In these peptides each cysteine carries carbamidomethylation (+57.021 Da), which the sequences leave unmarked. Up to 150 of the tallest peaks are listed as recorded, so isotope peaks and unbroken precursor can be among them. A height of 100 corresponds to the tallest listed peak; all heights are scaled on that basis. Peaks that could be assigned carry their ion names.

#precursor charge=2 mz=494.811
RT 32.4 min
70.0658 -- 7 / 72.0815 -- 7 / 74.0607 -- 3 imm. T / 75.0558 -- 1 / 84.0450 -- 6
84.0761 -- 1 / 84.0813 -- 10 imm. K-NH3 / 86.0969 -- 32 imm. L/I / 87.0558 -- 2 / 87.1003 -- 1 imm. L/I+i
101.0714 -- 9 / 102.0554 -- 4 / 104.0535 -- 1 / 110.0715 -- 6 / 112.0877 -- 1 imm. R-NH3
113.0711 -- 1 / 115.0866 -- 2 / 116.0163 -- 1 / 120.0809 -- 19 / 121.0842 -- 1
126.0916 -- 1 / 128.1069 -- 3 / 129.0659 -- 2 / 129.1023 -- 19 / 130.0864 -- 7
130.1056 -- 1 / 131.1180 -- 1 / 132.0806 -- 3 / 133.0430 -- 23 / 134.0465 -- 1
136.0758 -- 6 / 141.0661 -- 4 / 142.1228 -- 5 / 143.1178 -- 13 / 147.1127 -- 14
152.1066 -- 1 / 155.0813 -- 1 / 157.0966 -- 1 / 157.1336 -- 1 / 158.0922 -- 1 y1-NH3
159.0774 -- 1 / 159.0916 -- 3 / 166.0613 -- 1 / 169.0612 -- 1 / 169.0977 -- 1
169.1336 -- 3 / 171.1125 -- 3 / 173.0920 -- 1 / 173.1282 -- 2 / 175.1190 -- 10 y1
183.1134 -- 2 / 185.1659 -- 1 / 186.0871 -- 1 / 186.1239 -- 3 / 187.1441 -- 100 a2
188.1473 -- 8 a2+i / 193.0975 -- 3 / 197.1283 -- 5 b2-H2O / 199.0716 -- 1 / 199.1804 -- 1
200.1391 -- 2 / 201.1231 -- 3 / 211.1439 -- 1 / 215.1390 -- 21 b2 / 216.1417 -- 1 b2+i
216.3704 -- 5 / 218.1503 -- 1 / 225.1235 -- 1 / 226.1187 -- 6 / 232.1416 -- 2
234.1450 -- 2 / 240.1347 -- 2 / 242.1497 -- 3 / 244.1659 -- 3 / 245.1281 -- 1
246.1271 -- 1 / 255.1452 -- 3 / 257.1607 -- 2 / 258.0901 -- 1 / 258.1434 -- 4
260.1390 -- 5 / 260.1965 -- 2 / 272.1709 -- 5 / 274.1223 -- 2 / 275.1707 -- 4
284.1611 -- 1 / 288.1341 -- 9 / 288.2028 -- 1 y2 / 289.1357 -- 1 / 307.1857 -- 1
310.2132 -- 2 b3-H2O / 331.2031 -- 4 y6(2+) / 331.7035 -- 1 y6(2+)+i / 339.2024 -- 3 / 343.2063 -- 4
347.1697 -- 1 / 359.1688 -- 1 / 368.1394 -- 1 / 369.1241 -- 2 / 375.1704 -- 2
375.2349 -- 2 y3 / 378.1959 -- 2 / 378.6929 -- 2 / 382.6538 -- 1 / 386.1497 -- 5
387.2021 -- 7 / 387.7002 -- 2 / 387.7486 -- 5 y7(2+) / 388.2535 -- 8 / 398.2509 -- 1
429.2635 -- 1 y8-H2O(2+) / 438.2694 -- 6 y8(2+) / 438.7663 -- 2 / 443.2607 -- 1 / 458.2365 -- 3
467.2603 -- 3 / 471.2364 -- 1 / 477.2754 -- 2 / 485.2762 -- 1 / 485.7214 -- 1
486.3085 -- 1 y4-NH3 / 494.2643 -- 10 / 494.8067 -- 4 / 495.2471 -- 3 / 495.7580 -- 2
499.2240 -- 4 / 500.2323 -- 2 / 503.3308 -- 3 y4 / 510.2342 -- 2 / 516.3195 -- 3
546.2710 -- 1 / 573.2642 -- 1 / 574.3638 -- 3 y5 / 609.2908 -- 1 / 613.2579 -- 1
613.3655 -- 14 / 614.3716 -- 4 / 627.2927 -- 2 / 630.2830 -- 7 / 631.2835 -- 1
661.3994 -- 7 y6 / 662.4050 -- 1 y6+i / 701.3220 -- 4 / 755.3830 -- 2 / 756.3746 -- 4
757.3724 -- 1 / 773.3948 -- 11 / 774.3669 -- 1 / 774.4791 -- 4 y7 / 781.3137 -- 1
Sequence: LTLSAKSIR
Estimated probability: 99%
Modified residues: none | Formula: C43H81N13O13 | Calculated mass: 987.6077 Da | Backbone bonds with an ion: 8 of 8 | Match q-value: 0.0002 | Protein match: Aspartoacylase (Aspa, Q8R3P0) | Organism: Mus musculus | Precursor neutral mass: 987.607 Da | Order taken from the database: none
Another precursor seems to contribute: TICPQLQK [z=2] - y1 147.1127, y2 275.1707, b3 375.1704, y3 388.2535, y5 613.3655, y6 773.3948

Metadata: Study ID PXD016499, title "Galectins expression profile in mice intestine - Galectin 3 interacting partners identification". The sample under study is from Mus musculus. Sample details: strain: C57BL/6; material: jejunum enterocytes. Peptides were generated by digestion with trypsin. Tandem mass spectra were obtained by HCD.